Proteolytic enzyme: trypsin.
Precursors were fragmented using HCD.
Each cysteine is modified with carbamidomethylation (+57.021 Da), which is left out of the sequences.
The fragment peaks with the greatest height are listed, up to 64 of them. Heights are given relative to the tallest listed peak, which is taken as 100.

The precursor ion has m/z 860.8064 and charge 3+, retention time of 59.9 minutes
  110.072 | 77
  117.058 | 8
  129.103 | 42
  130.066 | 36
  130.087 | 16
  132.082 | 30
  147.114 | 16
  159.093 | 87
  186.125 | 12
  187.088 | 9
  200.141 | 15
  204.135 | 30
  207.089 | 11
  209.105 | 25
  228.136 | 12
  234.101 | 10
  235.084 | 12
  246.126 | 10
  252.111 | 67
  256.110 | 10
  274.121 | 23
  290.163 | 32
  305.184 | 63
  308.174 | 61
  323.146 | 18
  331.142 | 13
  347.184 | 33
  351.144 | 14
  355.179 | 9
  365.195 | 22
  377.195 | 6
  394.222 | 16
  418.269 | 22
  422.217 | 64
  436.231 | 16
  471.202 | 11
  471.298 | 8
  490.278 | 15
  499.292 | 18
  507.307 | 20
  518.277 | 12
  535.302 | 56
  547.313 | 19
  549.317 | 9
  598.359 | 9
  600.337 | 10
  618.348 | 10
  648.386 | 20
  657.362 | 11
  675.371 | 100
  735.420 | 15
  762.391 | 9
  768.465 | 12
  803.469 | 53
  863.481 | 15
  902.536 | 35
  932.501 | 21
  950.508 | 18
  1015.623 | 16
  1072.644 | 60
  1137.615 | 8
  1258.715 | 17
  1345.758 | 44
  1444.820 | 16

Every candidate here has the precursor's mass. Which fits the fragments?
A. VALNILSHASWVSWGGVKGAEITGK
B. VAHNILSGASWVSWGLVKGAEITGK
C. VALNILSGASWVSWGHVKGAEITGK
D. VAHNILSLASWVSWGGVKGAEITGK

Option: B; peptide: VAHNILSGASWVSWGLVKGAEITGK.

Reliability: very high, 99%
Explained peaks: 110.072: imm. H | 129.103: y1-H2O | 130.087: y1-NH3 | 147.114: y1 | 159.093: imm. W | 186.125: y2-H2O | 200.141: internal NI-CO | 204.135: y2 | 209.105: internal AH | 228.136: internal NI | 246.126: internal SW-CO | 252.111: internal HN | 256.110: internal SW-H2O | 274.121: internal SW | 290.163: b3-H2O | 305.184: y3 | 308.174: b3 | 323.146: internal AHN | 331.142: internal SWG | 365.195: internal HNI | 394.222: a4 | 418.269: y4 | 422.217: b4 | 436.231: internal AHNI | 507.307: a5 | 518.277: b5-NH3 | 535.302: b5 | 547.313: y5 | 600.337: y6-H2O | 618.348: y6 | 648.386: b6 | 657.362: y7-H2O | 675.371: y7 | 735.420: b7 | 803.469: y8 | 863.481: b9 | 902.536: y9 | 932.501: b10-H2O | 950.508: b10 | 1015.623: y10 | 1072.644: y11 | 1258.715: y12 | 1345.758: y13 | 1444.820: y14